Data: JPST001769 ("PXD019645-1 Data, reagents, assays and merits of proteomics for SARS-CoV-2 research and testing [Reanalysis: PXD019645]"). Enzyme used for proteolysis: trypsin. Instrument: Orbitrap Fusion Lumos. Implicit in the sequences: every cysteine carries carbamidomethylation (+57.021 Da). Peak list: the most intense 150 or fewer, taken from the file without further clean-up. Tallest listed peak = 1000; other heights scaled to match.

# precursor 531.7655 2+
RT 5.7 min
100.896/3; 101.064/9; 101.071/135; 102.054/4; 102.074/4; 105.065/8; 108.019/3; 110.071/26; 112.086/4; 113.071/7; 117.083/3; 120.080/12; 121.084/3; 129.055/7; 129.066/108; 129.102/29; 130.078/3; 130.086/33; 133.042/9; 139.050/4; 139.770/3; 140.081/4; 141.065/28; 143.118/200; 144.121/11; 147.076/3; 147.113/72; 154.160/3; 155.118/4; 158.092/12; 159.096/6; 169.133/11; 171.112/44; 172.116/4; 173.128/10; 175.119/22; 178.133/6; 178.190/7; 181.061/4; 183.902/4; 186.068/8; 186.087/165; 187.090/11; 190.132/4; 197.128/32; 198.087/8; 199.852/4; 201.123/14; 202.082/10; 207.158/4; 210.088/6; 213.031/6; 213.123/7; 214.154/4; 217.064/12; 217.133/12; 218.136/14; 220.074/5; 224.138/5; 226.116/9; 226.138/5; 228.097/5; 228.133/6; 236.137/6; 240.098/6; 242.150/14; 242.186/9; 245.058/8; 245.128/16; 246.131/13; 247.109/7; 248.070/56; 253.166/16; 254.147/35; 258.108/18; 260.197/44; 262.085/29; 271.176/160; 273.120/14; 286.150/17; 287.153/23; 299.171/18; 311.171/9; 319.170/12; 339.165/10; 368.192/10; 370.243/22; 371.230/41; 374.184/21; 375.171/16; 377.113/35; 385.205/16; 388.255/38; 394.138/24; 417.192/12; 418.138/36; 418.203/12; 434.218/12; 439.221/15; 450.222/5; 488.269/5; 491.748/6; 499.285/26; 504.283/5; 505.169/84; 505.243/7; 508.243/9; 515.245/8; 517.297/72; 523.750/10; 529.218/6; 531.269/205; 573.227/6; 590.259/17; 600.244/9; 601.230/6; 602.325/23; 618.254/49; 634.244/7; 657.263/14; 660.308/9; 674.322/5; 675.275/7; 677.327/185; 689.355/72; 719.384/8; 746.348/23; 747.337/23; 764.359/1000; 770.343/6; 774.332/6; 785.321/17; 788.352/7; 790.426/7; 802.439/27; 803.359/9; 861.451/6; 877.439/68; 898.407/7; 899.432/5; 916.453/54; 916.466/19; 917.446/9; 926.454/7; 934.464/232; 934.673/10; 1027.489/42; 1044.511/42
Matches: {"GAGLSCEQLK": "very strong, 99%"}
Molecular formula: C43H75N13O16S
Mass error: -1.0 ppm
Matched intensity: 70%
Bonds covered: 8 of 9
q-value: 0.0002
Order not fixed by the main ion series: G1-A2
Annotated peaks: 147.113 -> y1; 260.197 -> y2; 388.255 -> y3; 517.297 -> y4; 677.327 -> y5; 339.165 -> y5 2+; 764.359 -> y6; 877.439 -> y7; 439.221 -> y7 2+; 934.464 -> y8; 129.066 -> b2; 186.087 -> b3; 299.171 -> b4; 675.275 -> b7; 129.102 -> y1-H2O; 130.086 -> y1-NH3; 242.186 -> y2-H2O; 370.243 -> y3-H2O; 371.230 -> y3-NH3; 499.285 -> y4-H2O; 746.348 -> y6-H2O; 747.337 -> y6-NH3; 916.453 -> y8-H2O; 368.192 -> b5-H2O; 657.263 -> b7-H2O; 785.321 -> b8-H2O; 898.407 -> b9-H2O; 101.071 -> a2; 158.092 -> a3; 271.176 -> a4; 143.118 -> internal GL-CO; 171.112 -> internal GL; 173.128 -> internal LS-CO; 201.123 -> internal LS; 214.154 -> internal QL-CO; 220.074 -> internal SC-CO; 240.098 -> internal EQ-H2O; 242.150 -> internal QL; 248.070 -> internal SC; 258.108 -> internal EQ; 377.113 -> internal SCE; 418.138 -> internal CEQ; 505.169 -> internal SCEQ; 102.054 -> Imm-E; 133.042 -> Imm-C(cam); 102.074 -> a2 M+1; 144.121 -> internal GL-CO M+1; 172.116 -> internal GL M+1; 187.090 -> b3 M+1